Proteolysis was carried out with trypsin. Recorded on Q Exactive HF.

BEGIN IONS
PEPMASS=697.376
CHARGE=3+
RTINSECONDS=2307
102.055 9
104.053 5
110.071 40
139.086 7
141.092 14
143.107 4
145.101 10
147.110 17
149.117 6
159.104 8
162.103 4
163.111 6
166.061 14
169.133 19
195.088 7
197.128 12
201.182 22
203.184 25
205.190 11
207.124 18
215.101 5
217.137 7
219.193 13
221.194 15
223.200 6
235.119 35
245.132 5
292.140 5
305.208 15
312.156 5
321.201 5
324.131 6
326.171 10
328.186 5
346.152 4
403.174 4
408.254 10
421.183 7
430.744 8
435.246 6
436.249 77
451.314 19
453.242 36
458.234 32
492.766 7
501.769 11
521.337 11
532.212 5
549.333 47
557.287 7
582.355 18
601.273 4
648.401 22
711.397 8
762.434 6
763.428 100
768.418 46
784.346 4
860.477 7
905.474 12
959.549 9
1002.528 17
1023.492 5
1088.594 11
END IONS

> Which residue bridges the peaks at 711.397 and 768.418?
The residue matching the gap of 57.021 is glycine (G), residue mass 57.021.

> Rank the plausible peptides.
[iTRAQ8plex]-MIVDPVEPHGEMK[iTRAQ8plex] (secure)

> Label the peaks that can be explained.
763.428 (b4); 436.249 (b1); 549.333 (b2); 768.418 (y4); 110.071 (immonium H); 453.242 (y5^2+); 235.119 (internal PH); 648.401 (b3); 169.133 (internal PV-28); 451.314 (y1); 207.124 (internal PH-28); 582.355 (y2); 1002.528 (y6); 197.128 (internal PV); 905.474 (y5); 501.769 (y6^2+); 521.337 (a2); 1088.594 (b7); 326.171 (internal PVE); 408.254 (a1); 959.549 (b6); 102.055 (immonium E); 711.397 (y3); 195.088 (internal HG); 492.766 (y6-18^2+); 421.183 (internal EPHG); 860.477 (b5); 557.287 (y7-18^2+); 324.131 (internal HGE); 292.140 (internal PHG); 215.101 (internal VD); 312.156 (internal VDP); 328.186 (internal IVD); 104.053 (immonium M)

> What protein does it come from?
Transcription intermediary factor 1-beta (TRIM28, A0A452ECK7), residues 381 to 393 (shared; other genes: 2).

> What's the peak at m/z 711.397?
The ion y3 accounts for m/z 711.397: the last 3 residues (EMK), charge 1+.

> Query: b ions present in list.
b1, b2, b3, b4, b5, b6 and b7.

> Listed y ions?
y1, y2, y3, y4, y5 and y6.